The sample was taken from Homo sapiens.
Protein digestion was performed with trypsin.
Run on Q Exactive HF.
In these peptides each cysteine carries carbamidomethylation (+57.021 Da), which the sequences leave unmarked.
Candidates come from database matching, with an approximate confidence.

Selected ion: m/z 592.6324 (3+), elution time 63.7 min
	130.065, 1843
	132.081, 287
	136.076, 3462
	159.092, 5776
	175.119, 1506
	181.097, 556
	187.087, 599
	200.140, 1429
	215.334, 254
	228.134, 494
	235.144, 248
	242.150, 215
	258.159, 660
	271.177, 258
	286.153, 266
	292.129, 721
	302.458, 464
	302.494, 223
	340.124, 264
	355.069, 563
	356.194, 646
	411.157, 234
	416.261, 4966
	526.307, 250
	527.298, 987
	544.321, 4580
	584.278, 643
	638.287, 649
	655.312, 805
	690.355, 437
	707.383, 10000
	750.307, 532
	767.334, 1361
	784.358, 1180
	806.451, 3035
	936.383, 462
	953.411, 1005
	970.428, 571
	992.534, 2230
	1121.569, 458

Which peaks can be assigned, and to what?
175.119 = y1 +R | 416.261 = y4 +GAI | 544.321 = y5 +Q | 707.383 = y6 +Y | 806.451 = y7 +V | 992.534 = y8 +W | 1121.569 = y9 +E | 228.134 = b2 +NL | 356.194 = b3 +Q | 584.278 = b5 +NN | 655.312 = b6 +A | 784.358 = b7 +E | 970.428 = b8 +W | 271.177 = y2-17 | 527.298 = y5-17 | 690.355 = y6-17 | 638.287 = b6-17 | 767.334 = b7-17 | 953.411 = b8-17 | 200.140 = a2 | 242.150 = int LQ | 258.159 = int WV-28 | 286.153 = int WV | 292.129 = int YQ | 136.076 = Imm-Y | 159.092 = Imm-W

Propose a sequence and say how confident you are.
NLQNNAEWVYQGAIR (confidence 99%)

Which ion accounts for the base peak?
The peak at m/z 707.383 is y6: the last 6 residues (YQGAIR), charge 1+.

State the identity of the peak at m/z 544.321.
At m/z 544.321: y5, corresponding to the last 5 residues (QGAIR), charge 1+.

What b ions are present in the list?
b2, b3, b5, b6, b7 and b8.

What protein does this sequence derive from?
Apolipoprotein B-100 (APOB, P04114), residues 4107 to 4121.